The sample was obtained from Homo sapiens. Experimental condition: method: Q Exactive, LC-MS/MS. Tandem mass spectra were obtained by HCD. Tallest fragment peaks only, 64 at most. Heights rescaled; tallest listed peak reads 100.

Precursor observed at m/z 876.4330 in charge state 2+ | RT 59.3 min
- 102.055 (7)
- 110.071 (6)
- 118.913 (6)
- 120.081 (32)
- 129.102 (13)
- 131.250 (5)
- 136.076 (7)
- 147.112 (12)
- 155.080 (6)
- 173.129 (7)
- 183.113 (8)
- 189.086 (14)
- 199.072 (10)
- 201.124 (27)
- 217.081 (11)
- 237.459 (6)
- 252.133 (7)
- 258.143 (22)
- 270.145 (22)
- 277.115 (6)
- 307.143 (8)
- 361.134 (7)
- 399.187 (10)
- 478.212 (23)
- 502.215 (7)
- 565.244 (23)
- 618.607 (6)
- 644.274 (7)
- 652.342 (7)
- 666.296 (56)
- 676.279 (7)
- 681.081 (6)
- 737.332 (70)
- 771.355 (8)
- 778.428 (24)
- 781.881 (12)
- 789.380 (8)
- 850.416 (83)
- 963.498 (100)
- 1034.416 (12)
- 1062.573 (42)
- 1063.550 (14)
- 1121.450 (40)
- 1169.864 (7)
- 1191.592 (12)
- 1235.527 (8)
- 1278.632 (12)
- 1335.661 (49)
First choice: LSSEGSEVILATSSDEK
Posterior probability: 0.99
Explained intensity: 72% | Backbone bonds with an ion: 12 of 16 | Protein match: Intraflagellar transport protein 25 homolog (IFT25, Q9Y547) | Protein's organism: Homo sapiens | Measured neutral mass: 1750.851 Da
Peaks accounted for:
102.055  immonium E
129.102  y1-H2O
147.112  y1
173.129  a2
183.113  b2-H2O
189.086  TS internal
199.072  SE-H2O internal
201.124  b2
217.081  SE internal
258.143  y2-H2O
270.145  b3-H2O
361.134  SSEG internal
399.187  b4-H2O
478.212  y4
565.244  y5
666.296  y6
737.332  y7
771.355  b8-H2O
850.416  y8
963.498  y9
1062.573  y10
1191.592  y11
1278.632  y12
1335.661  y13